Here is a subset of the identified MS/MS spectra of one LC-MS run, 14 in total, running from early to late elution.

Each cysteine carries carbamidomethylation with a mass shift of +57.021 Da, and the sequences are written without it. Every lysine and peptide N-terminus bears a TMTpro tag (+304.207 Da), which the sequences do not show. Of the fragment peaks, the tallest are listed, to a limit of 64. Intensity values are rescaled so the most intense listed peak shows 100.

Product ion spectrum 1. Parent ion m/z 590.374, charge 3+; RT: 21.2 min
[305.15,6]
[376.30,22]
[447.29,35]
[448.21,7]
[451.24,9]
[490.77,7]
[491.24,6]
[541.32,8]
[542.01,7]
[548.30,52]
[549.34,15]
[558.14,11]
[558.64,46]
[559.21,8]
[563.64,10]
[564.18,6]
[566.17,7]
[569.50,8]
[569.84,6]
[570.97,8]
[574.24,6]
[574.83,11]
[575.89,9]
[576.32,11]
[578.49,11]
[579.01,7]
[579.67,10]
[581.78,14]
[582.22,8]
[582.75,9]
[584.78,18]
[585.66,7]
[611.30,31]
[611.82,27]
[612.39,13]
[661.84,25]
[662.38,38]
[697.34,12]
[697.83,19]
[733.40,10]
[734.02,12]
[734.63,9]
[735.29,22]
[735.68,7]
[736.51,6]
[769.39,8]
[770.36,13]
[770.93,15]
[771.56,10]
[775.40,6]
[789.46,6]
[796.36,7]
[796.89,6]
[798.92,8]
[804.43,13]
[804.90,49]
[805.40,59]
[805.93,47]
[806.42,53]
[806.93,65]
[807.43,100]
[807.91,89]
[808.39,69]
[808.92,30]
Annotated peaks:
  548.30 y2
  662.38 y7^2
  447.29 b2
  611.30 b7^2
  376.30 b1
  697.83 y8^2
  549.34 y2 isotope
  451.24 y1
  541.32 y4^2
  448.21 b2 isotope
  789.46 b6
Possible identities: {"AAPGSTKPK": "90%"}
Matched intensity: 19% | Protein: Splicing factor, arginine/serine-rich 19 (SCAF1, Q9H7N4) | Protein's organism: Homo sapiens

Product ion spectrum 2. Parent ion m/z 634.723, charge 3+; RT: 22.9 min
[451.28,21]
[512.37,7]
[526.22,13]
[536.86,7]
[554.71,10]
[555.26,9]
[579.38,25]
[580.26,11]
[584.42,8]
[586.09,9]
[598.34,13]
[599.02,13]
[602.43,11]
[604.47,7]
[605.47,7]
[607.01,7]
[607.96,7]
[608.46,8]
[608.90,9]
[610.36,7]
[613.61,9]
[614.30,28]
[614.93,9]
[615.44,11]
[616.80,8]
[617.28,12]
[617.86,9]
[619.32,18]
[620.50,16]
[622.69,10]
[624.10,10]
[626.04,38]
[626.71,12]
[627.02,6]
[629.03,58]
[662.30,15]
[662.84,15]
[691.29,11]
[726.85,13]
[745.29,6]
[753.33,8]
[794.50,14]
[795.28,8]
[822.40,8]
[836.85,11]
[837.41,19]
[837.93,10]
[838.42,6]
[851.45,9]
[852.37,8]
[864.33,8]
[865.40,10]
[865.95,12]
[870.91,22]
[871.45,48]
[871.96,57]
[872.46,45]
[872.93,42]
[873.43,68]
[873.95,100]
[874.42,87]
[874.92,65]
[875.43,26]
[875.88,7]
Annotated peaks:
  629.03 parent-18^3
  579.38 y3
  451.28 y1
  662.30 b8^2
  794.50 y5 or b2
  598.34 b7^2
  526.22 y8^2 or b5^2
  580.26 y3 isotope
  554.71 y9^2 or b6^2
  851.45 y6 or b3
Possible identities: {"GKGSLGSQGAK": "90%"}
Matched intensity: 15% | Protein: Treacle protein (TCOF1, Q13428) | Protein's organism: Homo sapiens

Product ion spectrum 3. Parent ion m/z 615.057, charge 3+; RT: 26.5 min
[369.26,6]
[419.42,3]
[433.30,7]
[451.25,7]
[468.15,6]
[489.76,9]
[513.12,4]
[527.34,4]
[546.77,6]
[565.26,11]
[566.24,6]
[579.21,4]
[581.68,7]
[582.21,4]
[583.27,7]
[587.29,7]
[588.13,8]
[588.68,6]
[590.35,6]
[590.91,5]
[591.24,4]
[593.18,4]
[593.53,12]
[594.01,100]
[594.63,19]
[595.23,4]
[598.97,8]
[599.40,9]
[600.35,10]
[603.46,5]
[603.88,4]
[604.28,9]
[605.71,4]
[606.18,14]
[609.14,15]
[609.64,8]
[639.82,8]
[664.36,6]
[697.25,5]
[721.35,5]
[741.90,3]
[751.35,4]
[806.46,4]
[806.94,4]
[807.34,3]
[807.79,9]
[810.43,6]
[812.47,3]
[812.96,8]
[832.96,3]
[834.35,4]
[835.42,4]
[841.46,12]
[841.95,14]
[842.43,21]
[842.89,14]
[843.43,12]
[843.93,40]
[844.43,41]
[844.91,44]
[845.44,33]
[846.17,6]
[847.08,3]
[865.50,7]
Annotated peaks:
  609.14 parent-18^3
  565.26 y2
  489.76 y6^2 or b3^2
  451.25 y1
  664.36 y3
Possible identities: {"KQINSVNK": "90%"}
Matched intensity: 7% | Protein: R3H domain-containing protein 1 (R3HDM1, Q15032) | Protein's organism: Homo sapiens

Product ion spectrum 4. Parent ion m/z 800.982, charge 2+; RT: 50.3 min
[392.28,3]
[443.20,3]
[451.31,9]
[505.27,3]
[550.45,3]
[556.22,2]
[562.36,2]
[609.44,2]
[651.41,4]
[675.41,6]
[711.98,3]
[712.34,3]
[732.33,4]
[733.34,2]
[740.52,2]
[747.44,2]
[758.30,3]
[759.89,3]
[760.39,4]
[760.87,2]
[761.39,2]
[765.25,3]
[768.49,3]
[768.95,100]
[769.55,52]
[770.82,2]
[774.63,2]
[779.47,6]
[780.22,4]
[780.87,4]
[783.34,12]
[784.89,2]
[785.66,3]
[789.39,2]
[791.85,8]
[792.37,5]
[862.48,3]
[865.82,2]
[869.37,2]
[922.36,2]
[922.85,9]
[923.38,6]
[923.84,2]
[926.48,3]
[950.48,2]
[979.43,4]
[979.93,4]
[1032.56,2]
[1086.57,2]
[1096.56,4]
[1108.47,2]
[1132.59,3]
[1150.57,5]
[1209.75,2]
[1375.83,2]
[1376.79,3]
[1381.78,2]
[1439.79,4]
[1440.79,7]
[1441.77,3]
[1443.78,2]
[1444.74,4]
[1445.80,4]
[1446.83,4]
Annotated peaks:
  451.31 y1
  791.85 parent-18^2
  675.41 b4
  779.47 y4
  1150.57 b8
  651.41 y3
  1096.56 y7
  926.48 y5
  392.28 b1
  505.27 b2
  550.45 y2
  1132.59 b8-18
  562.36 b3
  1209.75 y8
  950.48 b6
Possible identities: {"SLGIM(ox)QTVK": "90%"}
Matched intensity: 17% | Protein: Condensin-2 complex subunit G2 (NCAPG2, Q86XI2) | Protein's organism: Homo sapiens

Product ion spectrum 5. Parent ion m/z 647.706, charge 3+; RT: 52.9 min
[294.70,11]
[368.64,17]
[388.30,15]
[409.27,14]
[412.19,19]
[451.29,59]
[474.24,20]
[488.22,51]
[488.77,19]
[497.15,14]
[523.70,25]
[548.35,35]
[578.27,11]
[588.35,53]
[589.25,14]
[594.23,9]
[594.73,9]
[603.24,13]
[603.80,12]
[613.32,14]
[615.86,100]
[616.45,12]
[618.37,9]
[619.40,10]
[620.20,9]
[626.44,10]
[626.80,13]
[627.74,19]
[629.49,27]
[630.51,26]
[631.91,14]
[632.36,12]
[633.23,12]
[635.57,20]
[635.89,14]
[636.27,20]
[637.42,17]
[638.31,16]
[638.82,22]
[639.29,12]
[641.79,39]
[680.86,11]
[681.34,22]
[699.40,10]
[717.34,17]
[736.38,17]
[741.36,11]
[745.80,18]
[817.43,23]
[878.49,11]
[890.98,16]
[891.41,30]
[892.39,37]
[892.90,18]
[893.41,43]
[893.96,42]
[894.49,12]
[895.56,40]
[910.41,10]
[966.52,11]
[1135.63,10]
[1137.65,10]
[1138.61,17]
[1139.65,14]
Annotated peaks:
  451.29 y1
  588.35 y2
  641.79 parent-18^3
  817.43 y4
  745.80 b11^2
  736.38 b4
  613.32 b9^2
  589.25 y2 isotope
  603.24 y8^2
  910.41 b6
  619.40 b3-18
  699.40 y3-17
Possible identities: {"AFNVSSTLTQHK": "99%"}
Matched intensity: 21% | Protein: Zinc finger protein 724 (ZNF724, A8MTY0) | Protein's organism: Homo sapiens

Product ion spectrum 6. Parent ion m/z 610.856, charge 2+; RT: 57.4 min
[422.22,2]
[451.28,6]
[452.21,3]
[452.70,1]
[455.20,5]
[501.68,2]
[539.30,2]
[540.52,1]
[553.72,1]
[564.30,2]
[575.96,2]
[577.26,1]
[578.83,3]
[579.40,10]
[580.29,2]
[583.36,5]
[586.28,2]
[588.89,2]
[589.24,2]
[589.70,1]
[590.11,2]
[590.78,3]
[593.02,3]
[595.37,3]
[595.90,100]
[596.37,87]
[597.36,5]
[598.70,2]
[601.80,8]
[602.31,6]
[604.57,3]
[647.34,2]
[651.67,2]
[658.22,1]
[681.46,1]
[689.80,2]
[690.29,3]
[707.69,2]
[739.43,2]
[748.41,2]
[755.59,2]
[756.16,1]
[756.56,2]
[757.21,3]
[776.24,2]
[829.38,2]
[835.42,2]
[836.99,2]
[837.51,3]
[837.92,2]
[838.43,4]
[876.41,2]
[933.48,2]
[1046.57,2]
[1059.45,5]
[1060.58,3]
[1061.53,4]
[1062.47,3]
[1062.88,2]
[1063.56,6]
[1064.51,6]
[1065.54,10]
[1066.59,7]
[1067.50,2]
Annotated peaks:
  933.48 b6
  829.38 y7
  748.41 b4
Possible identities: {"SGWIQGLR": "90%"}
Matched intensity: 2% | Protein: Integrator complex assembly factor BRAT1 (BRAT1, Q6PJG6) | Protein's organism: Homo sapiens

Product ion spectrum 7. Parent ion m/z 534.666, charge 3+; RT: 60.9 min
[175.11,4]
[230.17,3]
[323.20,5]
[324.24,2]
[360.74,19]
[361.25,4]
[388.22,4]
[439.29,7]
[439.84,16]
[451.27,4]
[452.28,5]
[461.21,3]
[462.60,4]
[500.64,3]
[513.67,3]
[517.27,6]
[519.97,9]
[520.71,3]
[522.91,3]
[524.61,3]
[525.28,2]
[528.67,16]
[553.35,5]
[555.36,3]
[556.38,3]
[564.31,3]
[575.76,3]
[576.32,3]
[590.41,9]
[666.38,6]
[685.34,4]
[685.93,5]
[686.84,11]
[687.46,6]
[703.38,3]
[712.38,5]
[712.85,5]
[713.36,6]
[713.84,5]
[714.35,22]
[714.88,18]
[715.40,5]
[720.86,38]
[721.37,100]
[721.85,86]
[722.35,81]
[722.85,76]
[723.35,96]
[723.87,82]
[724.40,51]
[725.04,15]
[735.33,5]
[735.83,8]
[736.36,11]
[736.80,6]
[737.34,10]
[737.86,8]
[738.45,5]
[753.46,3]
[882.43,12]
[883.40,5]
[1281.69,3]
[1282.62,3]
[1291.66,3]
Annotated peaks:
  714.35 b7^2
  360.74 y3^2
  528.67 parent-18^3
  882.43 b5
  590.41 y2-17
  666.38 b3
  452.28 b1
  883.40 b5 isotope
  553.35 b2
  175.11 y1
  575.76 y7^2
  753.46 b4
Possible identities: {"FTLSEIKR": "90%"}
Matched intensity: 11% | Protein: Cyclin-dependent kinase 9 (CDK9, P50750) | Protein's organism: Homo sapiens

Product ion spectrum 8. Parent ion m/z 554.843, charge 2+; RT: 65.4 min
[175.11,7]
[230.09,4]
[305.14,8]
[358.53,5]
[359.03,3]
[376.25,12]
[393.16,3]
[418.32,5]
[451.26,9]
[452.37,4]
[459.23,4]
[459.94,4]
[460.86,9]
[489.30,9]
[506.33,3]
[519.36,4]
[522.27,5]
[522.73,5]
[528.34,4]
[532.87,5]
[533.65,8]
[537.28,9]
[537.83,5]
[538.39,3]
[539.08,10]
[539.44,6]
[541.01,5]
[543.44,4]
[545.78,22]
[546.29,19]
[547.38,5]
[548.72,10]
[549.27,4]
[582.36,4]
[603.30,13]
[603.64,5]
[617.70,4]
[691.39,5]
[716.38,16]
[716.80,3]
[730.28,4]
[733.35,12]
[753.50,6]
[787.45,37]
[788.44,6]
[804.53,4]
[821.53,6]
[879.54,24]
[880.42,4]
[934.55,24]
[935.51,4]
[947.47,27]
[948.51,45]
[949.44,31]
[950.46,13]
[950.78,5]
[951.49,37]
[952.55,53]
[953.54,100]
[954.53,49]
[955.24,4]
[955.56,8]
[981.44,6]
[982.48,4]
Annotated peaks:
  787.45 b5
  934.55 b6
  545.78 parent-18^2
  716.38 b4
  603.30 b3
  376.25 b1
  733.35 y6
  489.30 b2
  305.14 y2-17
  175.11 y1
  788.44 b5 isotope
  935.51 b6 isotope
  393.16 y3
  506.33 y4
Possible identities: {"ALNLAFR": "98%"}
Matched intensity: 22% | Protein: Histone lysine demethylase PHF8 (PHF8, Q9UPP1) | Protein's organism: Homo sapiens

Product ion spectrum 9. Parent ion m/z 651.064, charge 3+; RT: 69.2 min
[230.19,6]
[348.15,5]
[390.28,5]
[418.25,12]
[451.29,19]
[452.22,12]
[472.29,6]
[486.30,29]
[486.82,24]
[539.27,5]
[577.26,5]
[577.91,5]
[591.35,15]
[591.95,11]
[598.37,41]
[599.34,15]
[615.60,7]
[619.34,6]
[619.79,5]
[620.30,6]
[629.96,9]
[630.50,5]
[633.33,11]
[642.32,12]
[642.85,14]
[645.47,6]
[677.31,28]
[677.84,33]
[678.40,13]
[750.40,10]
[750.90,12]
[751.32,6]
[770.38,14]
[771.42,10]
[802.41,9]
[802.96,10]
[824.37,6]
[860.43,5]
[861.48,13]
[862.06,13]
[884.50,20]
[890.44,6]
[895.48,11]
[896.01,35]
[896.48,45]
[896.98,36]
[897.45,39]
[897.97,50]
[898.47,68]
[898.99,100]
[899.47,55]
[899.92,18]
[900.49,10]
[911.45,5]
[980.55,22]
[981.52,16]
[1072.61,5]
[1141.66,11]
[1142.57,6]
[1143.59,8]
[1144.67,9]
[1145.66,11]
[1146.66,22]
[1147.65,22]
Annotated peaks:
  598.37 y2
  677.84 b7^2
  486.30 b3^2
  980.55 y6
  451.29 y1
  981.52 y6 isotope
  599.34 y2 isotope
  591.35 b5^2
  770.38 y4
  750.40 y8^2
  619.79 b6^2
  539.27 b2
Possible identities: {"FSKPIGDFK": "99%"}
Matched intensity: 20% | Protein: Nuclear pore complex protein Nup153 (NUP153, P49790) | Protein's organism: Homo sapiens

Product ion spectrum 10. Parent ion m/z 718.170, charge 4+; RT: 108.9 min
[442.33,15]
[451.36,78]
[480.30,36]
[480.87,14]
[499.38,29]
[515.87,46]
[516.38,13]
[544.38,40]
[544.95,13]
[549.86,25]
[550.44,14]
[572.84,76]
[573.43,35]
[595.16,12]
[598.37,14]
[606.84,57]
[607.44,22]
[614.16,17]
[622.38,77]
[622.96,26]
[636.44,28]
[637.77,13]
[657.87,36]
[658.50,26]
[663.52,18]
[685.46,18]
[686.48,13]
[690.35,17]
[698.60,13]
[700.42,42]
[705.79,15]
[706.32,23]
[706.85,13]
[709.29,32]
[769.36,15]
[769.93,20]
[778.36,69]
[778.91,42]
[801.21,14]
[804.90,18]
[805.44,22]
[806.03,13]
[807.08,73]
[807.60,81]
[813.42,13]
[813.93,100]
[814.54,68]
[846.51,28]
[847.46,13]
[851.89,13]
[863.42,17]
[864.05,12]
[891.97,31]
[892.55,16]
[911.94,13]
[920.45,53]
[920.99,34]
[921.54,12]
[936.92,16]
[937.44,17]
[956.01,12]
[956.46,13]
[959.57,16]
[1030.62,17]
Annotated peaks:
  813.93 y9^2
  451.36 y1
  622.38 b10^2
  572.84 b9^2
  920.45 y12^2
  657.87 b11^2
  891.97 y11^2
  636.44 b3
  846.51 b5
  1030.62 b7
  959.57 b6
  847.46 b5 isotope
  956.01 y13^2
Possible identities: {"MSLPLLAGGVADDINTNKK": "99%"}
Matched intensity: 31% | Protein: Disks large-associated protein 5 (DLGAP5, Q15398) | Protein's organism: Homo sapiens

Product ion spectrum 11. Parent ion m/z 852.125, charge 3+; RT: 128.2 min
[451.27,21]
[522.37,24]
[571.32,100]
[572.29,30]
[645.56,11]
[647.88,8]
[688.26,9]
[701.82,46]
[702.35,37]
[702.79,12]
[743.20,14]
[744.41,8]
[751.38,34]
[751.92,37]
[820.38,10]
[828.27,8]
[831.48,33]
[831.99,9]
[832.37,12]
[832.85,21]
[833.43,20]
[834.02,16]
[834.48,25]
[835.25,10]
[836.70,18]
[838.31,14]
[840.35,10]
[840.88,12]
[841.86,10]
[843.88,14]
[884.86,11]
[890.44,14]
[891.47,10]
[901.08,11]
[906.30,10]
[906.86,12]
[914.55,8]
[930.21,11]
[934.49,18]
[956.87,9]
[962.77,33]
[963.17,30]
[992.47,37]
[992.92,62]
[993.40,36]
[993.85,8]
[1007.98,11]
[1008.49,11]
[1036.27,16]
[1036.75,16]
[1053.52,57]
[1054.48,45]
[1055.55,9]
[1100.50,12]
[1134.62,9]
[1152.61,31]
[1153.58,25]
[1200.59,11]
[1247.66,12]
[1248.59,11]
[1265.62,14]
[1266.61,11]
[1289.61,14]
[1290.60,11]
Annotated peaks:
  571.32 y5
  992.92 b15^2
  1053.52 y9
  701.82 y12^2 or b10^2
  1054.48 y9 isotope
  751.92 b11^2
  1152.61 y10 or b8
  572.29 y5 isotope
  832.85 b12^2
  890.44 y8
  1265.62 b9
  1289.61 y11
  1247.66 b9-18
  906.86 b13^2
  1266.61 b9 isotope
  645.56 y11^2
  1290.60 y11 isotope
  1248.59 b9-18 isotope
  1008.49 b6
  891.47 y8 isotope
Possible identities: {"ILSENFGSIHVYFGDPVSLR": "90%"}
Matched intensity: 44% | Protein: Dihydroxyacetone phosphate acyltransferase (GNPAT, O15228) | Protein's organism: Homo sapiens

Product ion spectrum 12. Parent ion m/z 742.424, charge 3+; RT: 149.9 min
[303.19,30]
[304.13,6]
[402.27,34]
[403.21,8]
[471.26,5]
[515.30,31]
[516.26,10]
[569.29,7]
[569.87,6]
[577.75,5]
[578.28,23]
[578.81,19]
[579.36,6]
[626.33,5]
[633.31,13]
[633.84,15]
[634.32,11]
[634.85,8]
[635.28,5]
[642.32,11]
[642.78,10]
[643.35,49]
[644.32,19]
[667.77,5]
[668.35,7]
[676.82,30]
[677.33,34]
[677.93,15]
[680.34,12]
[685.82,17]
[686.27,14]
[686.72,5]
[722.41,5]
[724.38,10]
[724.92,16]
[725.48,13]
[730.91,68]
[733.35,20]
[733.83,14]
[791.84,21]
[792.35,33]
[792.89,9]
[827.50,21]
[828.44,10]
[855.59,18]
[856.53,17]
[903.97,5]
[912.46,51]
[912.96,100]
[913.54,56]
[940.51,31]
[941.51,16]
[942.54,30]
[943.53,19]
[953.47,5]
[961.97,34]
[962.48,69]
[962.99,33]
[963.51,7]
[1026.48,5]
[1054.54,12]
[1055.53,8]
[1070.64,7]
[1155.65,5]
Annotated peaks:
  912.96 b13^2
  962.48 b14^2
  643.35 y5
  402.27 y3
  792.35 b11^2
  940.51 b5
  515.30 y4
  303.19 y2
  676.82 b9-18^2
  942.54 y8
  578.28 b7^2 or y10-17^2
  827.50 b4
  733.35 b10-18^2
  644.32 y5 isotope
  943.53 y8 isotope
  855.59 y7
  685.82 b9^2
  941.51 b5 isotope
  725.48 y6-17
  633.31 b8-18^2
  1054.54 b6
  680.34 b3
  642.32 b8^2
  828.44 b4 isotope
  516.26 y4 isotope
  724.38 y6-18
  1055.53 b6 isotope
  403.21 y3 isotope
  1070.64 y9
  1155.65 b7
  626.33 y5-17
Possible identities: {"EVFFINTQSIVQLVQR": "99%"}
Matched intensity: 57% | Protein: Acetyl-CoA carboxylase 2 (ACACB, O00763) | Protein's organism: Homo sapiens

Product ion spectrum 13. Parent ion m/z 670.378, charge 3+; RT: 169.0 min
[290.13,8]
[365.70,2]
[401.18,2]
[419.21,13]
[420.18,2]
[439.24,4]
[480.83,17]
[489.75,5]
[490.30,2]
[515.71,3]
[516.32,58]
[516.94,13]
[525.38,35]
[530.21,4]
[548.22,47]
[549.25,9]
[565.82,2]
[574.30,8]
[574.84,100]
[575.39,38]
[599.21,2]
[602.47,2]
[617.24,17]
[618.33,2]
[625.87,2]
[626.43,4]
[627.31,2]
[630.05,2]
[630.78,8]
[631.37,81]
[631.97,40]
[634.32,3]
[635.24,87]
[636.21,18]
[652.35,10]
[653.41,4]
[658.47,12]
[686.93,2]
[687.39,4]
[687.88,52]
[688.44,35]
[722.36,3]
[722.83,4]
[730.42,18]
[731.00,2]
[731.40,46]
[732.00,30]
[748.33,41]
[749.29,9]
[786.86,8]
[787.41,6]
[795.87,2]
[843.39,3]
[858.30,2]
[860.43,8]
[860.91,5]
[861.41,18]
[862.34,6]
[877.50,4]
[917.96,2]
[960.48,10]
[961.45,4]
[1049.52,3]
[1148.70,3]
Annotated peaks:
  574.84 b8^2
  635.24 y5
  631.37 b9^2
  516.32 y9^2
  687.88 b10^2
  548.22 y4
  731.40 b11^2
  748.33 y6
  525.38 b7^2
  636.21 y5 isotope
  861.41 y7
  730.42 b4
  480.83 y8^2
  617.24 y5-18 or b3
  419.21 y3
  960.48 y8
  749.29 y6 isotope
  549.25 y4 isotope
  290.13 y2
  862.34 y7 isotope
  877.50 b5
  530.21 y4-18
  1148.70 b8
  843.39 y7-18
  1049.52 b7
  565.82 b8-18^2
  917.96 b14^2
  420.18 y3 isotope
Possible identities: {"LQALFTAVLLSEEDR": "99%"}
Matched intensity: 71% | Protein: DNA-directed RNA polymerase, mitochondrial (POLRMT, O00411) | Protein's organism: Homo sapiens

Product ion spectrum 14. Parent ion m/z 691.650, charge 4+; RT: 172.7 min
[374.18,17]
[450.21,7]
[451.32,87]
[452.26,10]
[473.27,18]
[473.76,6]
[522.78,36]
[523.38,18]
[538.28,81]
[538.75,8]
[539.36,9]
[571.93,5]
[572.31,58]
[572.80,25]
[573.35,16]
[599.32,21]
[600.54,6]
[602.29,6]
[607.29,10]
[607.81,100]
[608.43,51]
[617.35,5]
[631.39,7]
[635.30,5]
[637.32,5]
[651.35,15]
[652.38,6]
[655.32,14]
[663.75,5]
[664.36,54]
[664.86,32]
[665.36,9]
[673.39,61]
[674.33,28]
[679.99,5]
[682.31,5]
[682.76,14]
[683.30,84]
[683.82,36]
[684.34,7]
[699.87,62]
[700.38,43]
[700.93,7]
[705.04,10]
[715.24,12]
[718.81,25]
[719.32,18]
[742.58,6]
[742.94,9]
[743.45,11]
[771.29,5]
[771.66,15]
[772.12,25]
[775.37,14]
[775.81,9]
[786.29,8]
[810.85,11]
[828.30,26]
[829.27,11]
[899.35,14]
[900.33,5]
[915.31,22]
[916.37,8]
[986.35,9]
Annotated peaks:
  451.32 y1
  683.30 y10^2
  538.28 y2
  699.87 b11^2
  664.36 b10^2
  718.81 y11^2
  651.35 y3
  810.85 y13^2
  452.26 y1 isotope
  775.81 y12^2
  986.35 b16^2
  652.38 y3 isotope
Possible identities: {"LSVLDLVVALAPCADEAAISK": "90%"}
Matched intensity: 33% | Protein: RRP12-like protein (RRP12, Q5JTH9) | Protein's organism: Homo sapiens

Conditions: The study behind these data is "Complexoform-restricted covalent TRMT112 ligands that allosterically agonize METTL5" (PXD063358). The origin of the sample is Homo sapiens. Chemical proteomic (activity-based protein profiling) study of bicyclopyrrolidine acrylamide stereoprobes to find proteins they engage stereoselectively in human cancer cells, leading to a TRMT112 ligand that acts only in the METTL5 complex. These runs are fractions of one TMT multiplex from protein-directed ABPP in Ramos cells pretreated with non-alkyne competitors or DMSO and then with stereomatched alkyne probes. Recorded for this sample: strain: Ramos; material: cells; extract: streptavidin enrichment of probe-labelled proteins (protein-directed ABPP); method: TMT multiplex, MS3, Orbitrap; multiplexed conditions: DMSO or competitors FWG-1A, FWG-1B, FWG-2A, FWG-2B (50 µM, 3 h) followed by alkyne probes FWG-3A, FWG-3B, FWG-4A, FWG-4B (10 µM, 1 h); fraction: 10. The proteins were cleaved with trypsin. Precursor fragmentation: CID. Fragments were measured at unit resolution, so match them within 0.5 m/z.